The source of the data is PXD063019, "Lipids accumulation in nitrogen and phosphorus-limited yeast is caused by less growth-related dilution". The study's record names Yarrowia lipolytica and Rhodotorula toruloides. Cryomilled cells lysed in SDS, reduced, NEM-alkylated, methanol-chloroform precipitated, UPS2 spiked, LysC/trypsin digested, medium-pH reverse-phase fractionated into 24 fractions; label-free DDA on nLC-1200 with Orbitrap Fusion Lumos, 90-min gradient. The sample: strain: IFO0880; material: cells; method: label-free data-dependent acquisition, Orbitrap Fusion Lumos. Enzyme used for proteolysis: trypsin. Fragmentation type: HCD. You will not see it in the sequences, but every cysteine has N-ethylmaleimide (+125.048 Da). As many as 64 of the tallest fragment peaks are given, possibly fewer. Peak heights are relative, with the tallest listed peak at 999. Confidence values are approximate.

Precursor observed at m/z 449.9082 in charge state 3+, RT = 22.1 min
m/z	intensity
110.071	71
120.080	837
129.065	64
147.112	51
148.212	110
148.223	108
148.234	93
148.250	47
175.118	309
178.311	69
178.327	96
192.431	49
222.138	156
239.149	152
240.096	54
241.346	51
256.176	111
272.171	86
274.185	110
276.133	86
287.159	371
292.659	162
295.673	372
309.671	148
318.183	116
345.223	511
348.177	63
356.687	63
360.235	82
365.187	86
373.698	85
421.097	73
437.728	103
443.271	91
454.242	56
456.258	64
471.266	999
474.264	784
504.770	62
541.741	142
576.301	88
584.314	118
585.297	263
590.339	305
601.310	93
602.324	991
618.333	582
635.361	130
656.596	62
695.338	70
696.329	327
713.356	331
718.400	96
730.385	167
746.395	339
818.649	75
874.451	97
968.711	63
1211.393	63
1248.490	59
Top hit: VRSQFQQEAVR (prob. 0.99)
Chemical formula: C57H94N20O18; Mass error: -2.0 ppm; Cleavages seen: 8 of 10; Source protein: DNA-directed RNA polymerase II (FGENESH: predicted gene_18.107, A0A0K3CST6); Organism: Rhodotorula toruloides
Peak labels:
110.071	71	none
120.080	837	b2-NH3 2+
129.065	64	none
147.112	51	none
148.212	110	none
148.223	108	none
148.234	93	none
148.250	47	none
175.118	309	y1
178.311	69	none
178.327	96	none
192.431	49	none
222.138	156	none
239.149	152	b2-NH3
240.096	54	none
241.346	51	none
256.176	111	b2
272.171	86	none
274.185	110	y2
276.133	86	internal-QF
287.159	371	none
292.659	162	y5-H2O 2+
295.673	372	none
309.671	148	b5 2+
318.183	116	none
345.223	511	y3
348.177	63	none
356.687	63	y6-H2O 2+
360.235	82	none
365.187	86	b6-NH3 2+
373.698	85	b6 2+
421.097	73	none
437.728	103	b7 2+
443.271	91	a4
454.242	56	b4-NH3
456.258	64	y4-H2O
471.266	999	b4
474.264	784	y4
504.770	62	none
541.741	142	none
576.301	88	none
584.314	118	y5-H2O
585.297	263	y5-NH3
590.339	305	a5
601.310	93	b5-NH3
602.324	991	y5
618.333	582	b5
635.361	130	none
656.596	62	none
695.338	70	none
696.329	327	none
713.356	331	y6-NH3
718.400	96	a6
730.385	167	y6
746.395	339	b6
818.649	75	none
874.451	97	b7
968.711	63	none
1211.393	63	none
1248.490	59	none